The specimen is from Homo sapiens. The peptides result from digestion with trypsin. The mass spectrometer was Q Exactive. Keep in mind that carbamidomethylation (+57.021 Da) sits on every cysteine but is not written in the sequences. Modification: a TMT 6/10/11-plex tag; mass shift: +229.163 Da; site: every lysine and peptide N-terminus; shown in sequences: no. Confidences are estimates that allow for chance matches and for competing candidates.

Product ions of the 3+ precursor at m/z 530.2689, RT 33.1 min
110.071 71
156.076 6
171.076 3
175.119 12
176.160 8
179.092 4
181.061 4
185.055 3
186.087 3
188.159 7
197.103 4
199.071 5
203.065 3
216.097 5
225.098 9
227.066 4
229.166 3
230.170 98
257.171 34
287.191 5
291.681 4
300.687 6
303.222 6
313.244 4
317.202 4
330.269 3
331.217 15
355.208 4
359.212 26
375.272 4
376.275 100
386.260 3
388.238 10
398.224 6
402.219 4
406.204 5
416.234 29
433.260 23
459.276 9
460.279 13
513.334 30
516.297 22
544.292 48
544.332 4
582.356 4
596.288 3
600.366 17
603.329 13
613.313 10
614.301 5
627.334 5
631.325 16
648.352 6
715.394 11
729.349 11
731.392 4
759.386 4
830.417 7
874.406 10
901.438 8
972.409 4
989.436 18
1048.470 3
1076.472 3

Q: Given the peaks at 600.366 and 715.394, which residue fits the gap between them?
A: Gap: 115.028 | Match: aspartate (D) | Residue mass: 115.027

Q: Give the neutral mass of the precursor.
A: M = (m/z − 1.00728) × 3 = 1587.785 Da.

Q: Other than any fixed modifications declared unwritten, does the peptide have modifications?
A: Nope.

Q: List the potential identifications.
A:
  EGQSQDDSHK - 0.99

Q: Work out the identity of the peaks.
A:
mz,ion
376.28,y1
513.33,y2
257.17,y2++
600.37,y3
300.69,y3++
715.39,y4
830.42,y5
359.21,b1
416.23,b2
544.29,b3
631.33,b4
759.39,b5
874.41,b6
989.44,b7
1076.47,b8
582.36,y3-H2O
291.68,y3-H2O++
398.22,b2-H2O
613.31,b4-H2O
614.30,b4-NH3
972.41,b7-NH3
331.22,a1
388.24,a2
516.30,a3
603.33,a4
731.39,a5
1048.47,a8
185.06,internal DS-H2O
186.09,internal GQ
197.10,internal SH-CO
203.07,internal DS
216.10,internal QS
225.10,internal SH
110.07,H immonium
230.17,tag ion

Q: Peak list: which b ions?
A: b1, b2, b3, b4, b5, b6, b7 and b8.

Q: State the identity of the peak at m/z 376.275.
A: The peak at m/z 376.275 belongs to y1, i.e. the last residue (K), charge 1+.